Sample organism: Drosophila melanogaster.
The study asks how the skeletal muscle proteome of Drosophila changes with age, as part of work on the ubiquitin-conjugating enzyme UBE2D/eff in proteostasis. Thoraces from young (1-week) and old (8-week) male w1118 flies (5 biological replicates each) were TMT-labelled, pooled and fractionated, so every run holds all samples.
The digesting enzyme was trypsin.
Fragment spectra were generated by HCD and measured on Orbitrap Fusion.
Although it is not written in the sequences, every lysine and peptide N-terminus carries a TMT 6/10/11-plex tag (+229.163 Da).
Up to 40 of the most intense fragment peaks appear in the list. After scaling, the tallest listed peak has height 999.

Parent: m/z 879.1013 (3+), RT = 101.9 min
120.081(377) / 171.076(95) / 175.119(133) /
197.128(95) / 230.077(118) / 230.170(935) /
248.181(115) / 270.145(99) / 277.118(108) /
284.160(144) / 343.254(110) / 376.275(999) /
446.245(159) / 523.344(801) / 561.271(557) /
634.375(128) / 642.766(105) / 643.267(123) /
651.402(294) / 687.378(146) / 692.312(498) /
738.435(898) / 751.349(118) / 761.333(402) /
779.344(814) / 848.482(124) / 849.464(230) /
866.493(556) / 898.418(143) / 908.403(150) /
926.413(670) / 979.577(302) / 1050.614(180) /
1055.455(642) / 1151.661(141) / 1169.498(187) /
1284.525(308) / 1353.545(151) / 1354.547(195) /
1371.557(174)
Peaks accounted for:
- 376.275: y(1)
- 523.344: y(2)
- 651.402: y(3)
- 738.435: y(4)
- 866.493: y(5)
- 979.577: y(6)
- 1050.614: y(7)
- 1151.661: y(8)
- 446.245: b(2)
- 561.271: b(3)
- 692.312: b(4)
- 779.344: b(5)
- 926.413: b(6)
- 1055.455: b(7)
- 1169.498: b(8)
- 1284.525: b(9)
- 1371.557: b(10)
- 634.375: y(3)-NH3
- 848.482: y(5)-H2O
- 849.464: y(5)-NH3
- 761.333: b(5)-H2O
- 908.403: b(6)-H2O
- 1353.545: b(10)-H2O
- 751.349: a(5)
- 898.418: a(6)
- 230.077: internal ND
- 277.118: internal FE
- 120.081: imm. F
- 230.170: cleaved tag
- 1354.547: b(10)-H2O isotope
Putative peptide: TDDMSFENDSLTAIQSQFK (very high)
Modified residues: only the fixed ones
Elemental formula: C108[13C]8H181N25[15N]2O40S
Calculated monoisotopic mass: 2634.2889 Da
Mass error: -2.6 ppm
Share of listed intensity explained: 91%
Bonds covered: 17 of 18
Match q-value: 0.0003